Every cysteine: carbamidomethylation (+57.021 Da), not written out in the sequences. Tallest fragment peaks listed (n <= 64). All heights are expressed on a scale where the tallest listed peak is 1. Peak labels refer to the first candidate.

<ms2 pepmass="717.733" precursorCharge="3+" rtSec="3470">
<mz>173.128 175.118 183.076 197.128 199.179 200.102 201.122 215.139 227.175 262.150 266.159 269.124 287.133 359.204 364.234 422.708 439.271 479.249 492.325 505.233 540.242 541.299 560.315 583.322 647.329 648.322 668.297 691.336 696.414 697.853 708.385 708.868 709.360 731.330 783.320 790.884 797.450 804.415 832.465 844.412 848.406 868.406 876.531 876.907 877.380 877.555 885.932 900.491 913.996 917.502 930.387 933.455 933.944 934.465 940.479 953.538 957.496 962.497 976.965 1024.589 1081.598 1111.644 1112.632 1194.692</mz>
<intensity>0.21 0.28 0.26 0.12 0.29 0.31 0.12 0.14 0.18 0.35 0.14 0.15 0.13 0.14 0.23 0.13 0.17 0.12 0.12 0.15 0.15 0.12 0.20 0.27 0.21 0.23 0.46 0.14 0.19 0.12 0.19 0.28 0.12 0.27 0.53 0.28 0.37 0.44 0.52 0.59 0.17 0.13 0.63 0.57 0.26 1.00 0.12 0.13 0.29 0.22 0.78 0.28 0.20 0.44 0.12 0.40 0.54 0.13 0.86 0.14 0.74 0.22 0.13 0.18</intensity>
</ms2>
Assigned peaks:
y5+ 583.322
y6+ +L 696.414
y7+ +T 797.450
y9+ +GV 953.538
y10+ +A 1024.589
y11+ +G 1081.598
y11++ 541.299
y12+ +I 1194.692
b7+ 731.330
b8+ +L 844.412
b8++ 422.708
b9+ +L 957.496
b9++ 479.249
b4-H2O++ 200.102
b9-NH3+ 940.479
Peptide matches:
- SSNKDQALLIGAGVTLHEAVK	0.90
PTMs: none
Matched intensity: 25%
Bonds covered: 9 of 20
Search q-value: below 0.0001
Source protein: transketolase (100115215, A0A7M7G1J0)
Protein's organism: Nasonia vitripennis
Residues the ladder does not order: S1-A7, G13-V14, H17-K21

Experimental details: The sample comes from Nasonia vitripennis. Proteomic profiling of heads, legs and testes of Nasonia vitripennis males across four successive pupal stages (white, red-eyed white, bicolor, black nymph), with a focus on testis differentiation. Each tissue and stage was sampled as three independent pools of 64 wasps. Proteins were proteolysed with trypsin. Mass spectrometer: Q Exactive HF.